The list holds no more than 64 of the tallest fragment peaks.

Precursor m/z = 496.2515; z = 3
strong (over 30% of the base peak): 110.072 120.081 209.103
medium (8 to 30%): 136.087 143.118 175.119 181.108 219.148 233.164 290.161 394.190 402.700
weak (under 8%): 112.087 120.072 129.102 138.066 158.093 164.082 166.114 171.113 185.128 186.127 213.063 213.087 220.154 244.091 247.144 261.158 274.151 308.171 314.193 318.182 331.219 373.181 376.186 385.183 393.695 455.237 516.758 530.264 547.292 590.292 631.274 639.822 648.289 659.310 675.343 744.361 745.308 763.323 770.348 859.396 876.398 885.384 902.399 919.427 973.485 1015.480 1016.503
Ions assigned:
175.119,y1 +R
331.219,y2 +R
166.114,y2²⁺
547.292,y4 +TD
274.151,y4²⁺
402.700,y6²⁺ +QE
919.427,y7 +D
516.758,y8²⁺ +I
590.292,y9²⁺ +F
639.822,y10²⁺ +V
675.343,y11²⁺ +A
209.103,b2 +HA
308.171,b3 +V
455.237,b4 +F
158.093,y1-NH3
314.193,y2-NH3
530.264,y4-NH3
659.310,y5-NH3
393.695,y6-H2O²⁺
394.190,y6-NH3²⁺
902.399,y7-NH3
1015.480,y8-NH3
290.161,b3-H2O
181.108,a2
143.118,internal AV-CO
171.113,internal AV
219.148,internal VF-CO
233.164,internal FI-CO
244.091,internal DQ
247.144,internal VF
261.158,internal FI
318.182,internal AVF
373.181,internal TDR
376.186,internal FID
110.072,immonium H
112.087,immonium R-NH3
120.081,immonium F
Peptide: HAVFIDQETDRR
Confidence in the match: 0.99
Modified residues: none; Calculated monoisotopic mass: 1485.7324 Da; Measured neutral mass: 1485.733 Da; Order not fixed by the main ion series: Q7-E8, T9-D10

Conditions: The sample was sourced from Hyphomicrobium sp. MC8b. Conditions of this sample: strain: MC8b; material: cells; medium: mineral minimal medium; time: exponential phase; genome: PRJEB40967. Digestion was done with trypsin. Spectra from Q Exactive HF.